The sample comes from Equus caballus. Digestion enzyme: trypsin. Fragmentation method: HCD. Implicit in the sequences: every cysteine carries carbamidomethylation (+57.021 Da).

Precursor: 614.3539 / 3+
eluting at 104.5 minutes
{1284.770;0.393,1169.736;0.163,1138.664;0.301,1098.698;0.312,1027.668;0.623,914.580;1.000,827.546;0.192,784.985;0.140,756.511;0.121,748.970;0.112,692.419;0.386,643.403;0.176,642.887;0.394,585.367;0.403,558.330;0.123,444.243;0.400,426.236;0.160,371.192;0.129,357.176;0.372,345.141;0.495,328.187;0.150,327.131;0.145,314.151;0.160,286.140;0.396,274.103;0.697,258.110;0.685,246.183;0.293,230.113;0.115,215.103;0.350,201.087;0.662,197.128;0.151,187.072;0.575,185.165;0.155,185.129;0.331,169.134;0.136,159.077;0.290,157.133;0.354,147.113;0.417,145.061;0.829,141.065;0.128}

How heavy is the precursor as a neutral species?
1840.040 Da, which is the difference m/z − 1.00728 multiplied by 3.

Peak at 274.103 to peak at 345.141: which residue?
The gap equals 71.038 and corresponds to alanine (A), which has a residue mass of 71.037.

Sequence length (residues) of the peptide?
It has 18 residues.

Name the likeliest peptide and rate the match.
1) SGEAIVDAALSALRQLVK, probability 99%

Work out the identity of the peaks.
141.065 [internal SA-H2O], 145.061 [b2], 147.113 [y1], 157.133 [internal AI-CO], 159.077 [internal SA], 185.129 [internal AI], 187.072 [internal GE], 201.087 [internal EA], 215.103 [internal VD], 246.183 [y2], 258.110 [internal GEA], 274.103 [b3], 286.140 [internal VDA], 327.131 [b4-H2O], 328.187 [internal IVD], 345.141 [b4], 357.176 [internal VDAA], 371.192 [internal GEAI], 585.367 [y11++], 642.887 [y12++], 692.419 [y13++], 748.970 [y14++], 756.511 [y6], 827.546 [y7], 914.580 [y8], 1027.668 [y9], 1098.698 [y10], 1169.736 [y11], 1284.770 [y12]